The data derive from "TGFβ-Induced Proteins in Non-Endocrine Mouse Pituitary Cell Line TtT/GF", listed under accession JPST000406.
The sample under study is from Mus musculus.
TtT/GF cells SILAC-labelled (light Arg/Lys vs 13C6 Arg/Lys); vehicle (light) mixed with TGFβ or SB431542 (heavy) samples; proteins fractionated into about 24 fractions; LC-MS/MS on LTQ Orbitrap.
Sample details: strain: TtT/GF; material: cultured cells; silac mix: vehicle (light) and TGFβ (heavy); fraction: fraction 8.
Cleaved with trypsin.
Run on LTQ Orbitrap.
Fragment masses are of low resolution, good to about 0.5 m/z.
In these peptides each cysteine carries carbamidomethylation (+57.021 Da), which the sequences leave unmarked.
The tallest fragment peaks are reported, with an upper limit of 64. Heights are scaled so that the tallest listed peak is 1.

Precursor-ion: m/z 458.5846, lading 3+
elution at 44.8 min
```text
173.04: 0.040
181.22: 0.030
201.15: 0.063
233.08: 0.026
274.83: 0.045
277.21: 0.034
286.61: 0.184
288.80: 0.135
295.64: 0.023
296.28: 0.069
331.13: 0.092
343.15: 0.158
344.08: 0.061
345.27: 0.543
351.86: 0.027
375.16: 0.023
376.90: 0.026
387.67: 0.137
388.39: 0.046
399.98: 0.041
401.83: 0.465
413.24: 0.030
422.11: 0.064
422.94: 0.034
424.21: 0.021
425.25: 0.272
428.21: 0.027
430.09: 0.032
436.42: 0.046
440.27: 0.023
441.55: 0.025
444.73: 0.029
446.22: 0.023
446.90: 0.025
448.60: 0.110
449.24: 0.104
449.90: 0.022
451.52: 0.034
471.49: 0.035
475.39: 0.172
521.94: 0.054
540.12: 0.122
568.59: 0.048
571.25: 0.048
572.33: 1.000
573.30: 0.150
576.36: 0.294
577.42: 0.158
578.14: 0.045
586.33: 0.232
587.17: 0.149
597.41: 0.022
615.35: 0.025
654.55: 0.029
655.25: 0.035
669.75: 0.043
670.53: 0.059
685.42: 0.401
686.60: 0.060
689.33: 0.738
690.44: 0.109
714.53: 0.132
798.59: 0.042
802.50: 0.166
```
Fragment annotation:
ion	m/z
y1	181.22
y2	296.28
y3	425.25
y4	572.33
y4^2	286.61
y5	685.42
y5^2	343.15
y6	798.59
b4	576.36
b4^2	288.80
b5	689.33
b5^2	345.27
b6	802.50
b6^2	401.83
b7^2	475.39
b8^2	540.12
y4 isotope	573.30
y5 isotope	686.60
b5 isotope	690.44
Hits:
1. R(+6)HEFLIFEDR(+6) (confidence 99%)
Formula: C50[13C]12H92N18O17; Matched intensity: 68%; Backbone bonds with an ion: 6 of 9; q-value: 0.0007; Protein: Uridine 5'-monophosphate synthase (Umps, P13439); Protein positions: 304-313; Observed mass: 1372.732 Da; Residues whose order the peaks leave open: R1-F4